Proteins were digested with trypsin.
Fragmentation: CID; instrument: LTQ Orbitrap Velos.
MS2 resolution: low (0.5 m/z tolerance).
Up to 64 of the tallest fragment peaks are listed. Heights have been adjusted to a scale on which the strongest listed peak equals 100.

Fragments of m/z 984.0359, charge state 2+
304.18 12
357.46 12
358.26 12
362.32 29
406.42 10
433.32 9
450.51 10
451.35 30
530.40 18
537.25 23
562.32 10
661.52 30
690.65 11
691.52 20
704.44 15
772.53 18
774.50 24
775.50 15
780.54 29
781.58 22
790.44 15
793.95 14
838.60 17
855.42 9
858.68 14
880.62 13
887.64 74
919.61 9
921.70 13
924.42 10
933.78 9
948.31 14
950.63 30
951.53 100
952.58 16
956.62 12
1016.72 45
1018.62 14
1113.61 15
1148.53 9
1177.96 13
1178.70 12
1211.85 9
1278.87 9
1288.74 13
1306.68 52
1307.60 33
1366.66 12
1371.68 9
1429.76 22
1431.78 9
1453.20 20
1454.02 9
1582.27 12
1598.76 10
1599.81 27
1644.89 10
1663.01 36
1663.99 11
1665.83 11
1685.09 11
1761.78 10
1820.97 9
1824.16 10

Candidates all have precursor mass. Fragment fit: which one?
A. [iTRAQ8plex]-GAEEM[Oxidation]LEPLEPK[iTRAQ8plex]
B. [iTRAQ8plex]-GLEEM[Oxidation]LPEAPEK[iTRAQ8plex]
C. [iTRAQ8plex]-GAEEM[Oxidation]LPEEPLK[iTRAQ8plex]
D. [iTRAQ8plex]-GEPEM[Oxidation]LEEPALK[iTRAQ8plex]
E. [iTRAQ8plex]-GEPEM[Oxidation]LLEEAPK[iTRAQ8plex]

Result: C, [iTRAQ8plex]-GAEEM[Oxidation]LPEEPLK[iTRAQ8plex].

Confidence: firm, 99%
Explained peaks: y1 = 451.35 | y3 = 661.52 | y4 = 790.44 | y5 = 919.61 | y6 = 1016.72 | b1 = 362.32 | b2 = 433.32 | b3 = 562.32 | b4 = 691.52 | b5 = 838.60 | b6 = 951.53 | b9 = 1306.68 | y4-18 = 772.53 | b9-18 = 1288.74 | b6 iso1 = 952.58 | b9 iso1 = 1307.60